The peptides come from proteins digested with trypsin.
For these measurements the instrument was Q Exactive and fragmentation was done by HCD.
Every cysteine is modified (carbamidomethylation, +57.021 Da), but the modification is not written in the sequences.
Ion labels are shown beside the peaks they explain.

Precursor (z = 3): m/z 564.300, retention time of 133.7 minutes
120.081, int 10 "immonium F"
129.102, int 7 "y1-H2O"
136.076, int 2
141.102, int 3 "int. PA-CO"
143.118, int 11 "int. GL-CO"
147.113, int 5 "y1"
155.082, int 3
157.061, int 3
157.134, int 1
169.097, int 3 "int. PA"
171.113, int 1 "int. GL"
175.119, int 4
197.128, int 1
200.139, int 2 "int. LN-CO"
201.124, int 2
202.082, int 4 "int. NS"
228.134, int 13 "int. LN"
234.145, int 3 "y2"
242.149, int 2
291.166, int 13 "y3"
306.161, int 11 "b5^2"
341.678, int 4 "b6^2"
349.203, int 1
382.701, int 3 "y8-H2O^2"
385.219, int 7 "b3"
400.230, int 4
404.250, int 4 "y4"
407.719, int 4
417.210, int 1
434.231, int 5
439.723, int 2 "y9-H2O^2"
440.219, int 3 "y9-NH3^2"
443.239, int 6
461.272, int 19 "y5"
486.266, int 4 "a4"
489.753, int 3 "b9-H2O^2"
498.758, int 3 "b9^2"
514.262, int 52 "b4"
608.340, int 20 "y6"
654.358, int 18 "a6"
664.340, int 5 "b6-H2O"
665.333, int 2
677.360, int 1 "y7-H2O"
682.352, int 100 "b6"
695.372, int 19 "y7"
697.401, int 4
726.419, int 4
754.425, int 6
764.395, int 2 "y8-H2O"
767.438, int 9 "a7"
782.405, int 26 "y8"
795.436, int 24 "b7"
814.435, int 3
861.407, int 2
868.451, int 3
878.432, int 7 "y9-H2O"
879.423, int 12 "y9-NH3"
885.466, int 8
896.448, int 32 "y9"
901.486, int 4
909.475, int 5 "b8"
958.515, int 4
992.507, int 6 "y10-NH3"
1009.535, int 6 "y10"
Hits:
#1 REVEPALNSSFGLGSK [99%]
Molecular formula: C73H119N21O25
Intensity explained: 85%
Backbone bonds with an ion: 13 of 15
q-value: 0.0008
Precursor neutral mass: 1689.878 Da